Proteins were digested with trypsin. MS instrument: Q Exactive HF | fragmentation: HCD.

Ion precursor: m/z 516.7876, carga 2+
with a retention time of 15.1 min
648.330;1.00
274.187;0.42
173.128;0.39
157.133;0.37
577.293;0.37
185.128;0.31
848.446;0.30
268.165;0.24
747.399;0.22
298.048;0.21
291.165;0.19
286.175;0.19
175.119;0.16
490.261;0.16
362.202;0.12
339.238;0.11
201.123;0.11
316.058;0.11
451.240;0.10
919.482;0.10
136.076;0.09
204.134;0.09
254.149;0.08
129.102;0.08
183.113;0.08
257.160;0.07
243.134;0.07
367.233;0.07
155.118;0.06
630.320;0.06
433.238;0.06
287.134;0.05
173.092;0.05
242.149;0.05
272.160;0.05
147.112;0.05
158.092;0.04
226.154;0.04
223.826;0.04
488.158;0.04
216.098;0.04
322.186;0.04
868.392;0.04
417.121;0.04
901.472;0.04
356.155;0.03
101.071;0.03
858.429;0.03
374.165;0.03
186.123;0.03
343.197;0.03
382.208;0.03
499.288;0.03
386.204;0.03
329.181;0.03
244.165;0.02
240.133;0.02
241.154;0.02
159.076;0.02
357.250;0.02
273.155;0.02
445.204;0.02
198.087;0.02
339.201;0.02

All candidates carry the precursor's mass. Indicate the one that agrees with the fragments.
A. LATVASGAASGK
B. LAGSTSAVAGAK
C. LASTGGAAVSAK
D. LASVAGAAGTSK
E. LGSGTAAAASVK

Answer: A
Count the b and y ions that match: 13 for A, 6 for B, 5 for C, 6 for D and 2 for E.

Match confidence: high
Annotated peaks: y1-H2O = 129.102 | y1 = 147.112 | a2 = 157.133 | internal AS = 159.076 | internal AT = 173.092 | internal TV-CO = 173.128 | internal TV-H2O = 183.113 | b2 = 185.128 | y2-H2O = 186.123 | internal ASG-H2O = 198.087 | internal TV = 201.123 | y2 = 204.134 | internal ASG = 216.098 | internal ATV-H2O = 254.149 | b3-H2O = 268.165 | internal ATV = 272.160 | y3-H2O = 273.155 | b3 = 286.175 | internal ASGA = 287.134 | y3 = 291.165 | internal ATVA = 343.197 | y4 = 362.202 | b4-H2O = 367.233 | y5 = 433.238 | y11-H2O++ = 451.240 | y6 = 490.261 | y7 = 577.293 | y8-H2O = 630.320 | y8 = 648.330 | y9 = 747.399 | y10 = 848.446 | y11-H2O = 901.472 | y11 = 919.482